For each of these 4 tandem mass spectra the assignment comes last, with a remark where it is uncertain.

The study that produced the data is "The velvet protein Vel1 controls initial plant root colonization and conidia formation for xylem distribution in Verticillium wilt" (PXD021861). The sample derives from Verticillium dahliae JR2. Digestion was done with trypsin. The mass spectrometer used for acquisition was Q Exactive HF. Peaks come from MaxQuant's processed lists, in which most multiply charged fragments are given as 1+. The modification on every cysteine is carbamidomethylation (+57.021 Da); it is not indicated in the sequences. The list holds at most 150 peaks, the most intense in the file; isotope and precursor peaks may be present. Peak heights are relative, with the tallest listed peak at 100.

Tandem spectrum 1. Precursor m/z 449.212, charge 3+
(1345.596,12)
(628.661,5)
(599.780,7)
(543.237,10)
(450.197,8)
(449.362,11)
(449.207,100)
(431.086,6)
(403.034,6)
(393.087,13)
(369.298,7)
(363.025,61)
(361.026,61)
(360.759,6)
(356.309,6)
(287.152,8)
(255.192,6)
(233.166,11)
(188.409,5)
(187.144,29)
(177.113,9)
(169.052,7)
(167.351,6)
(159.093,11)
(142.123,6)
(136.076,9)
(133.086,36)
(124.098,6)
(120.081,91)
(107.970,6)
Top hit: no confident match

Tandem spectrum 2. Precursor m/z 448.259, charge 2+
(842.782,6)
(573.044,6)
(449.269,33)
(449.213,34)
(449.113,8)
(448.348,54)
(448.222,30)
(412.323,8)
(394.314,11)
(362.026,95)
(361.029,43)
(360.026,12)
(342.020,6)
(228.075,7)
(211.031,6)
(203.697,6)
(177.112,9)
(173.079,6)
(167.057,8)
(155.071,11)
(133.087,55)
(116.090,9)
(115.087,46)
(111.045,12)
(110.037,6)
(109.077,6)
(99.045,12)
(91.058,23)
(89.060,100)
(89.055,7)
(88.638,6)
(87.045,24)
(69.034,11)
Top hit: unknown

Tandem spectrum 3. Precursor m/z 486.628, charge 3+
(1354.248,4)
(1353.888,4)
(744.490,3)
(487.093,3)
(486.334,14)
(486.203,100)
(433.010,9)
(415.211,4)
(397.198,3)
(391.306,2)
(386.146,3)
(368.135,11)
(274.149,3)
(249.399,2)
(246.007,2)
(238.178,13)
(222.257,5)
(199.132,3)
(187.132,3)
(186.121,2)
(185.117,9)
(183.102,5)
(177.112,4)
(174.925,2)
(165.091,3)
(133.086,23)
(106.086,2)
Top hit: unknown

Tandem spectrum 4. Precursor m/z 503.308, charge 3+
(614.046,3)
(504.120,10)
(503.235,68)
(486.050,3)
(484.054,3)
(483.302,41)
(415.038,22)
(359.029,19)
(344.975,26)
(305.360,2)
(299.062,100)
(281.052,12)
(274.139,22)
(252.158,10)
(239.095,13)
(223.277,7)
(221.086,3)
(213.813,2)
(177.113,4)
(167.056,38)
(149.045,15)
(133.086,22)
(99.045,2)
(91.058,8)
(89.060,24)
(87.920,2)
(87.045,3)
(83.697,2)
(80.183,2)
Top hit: no confident match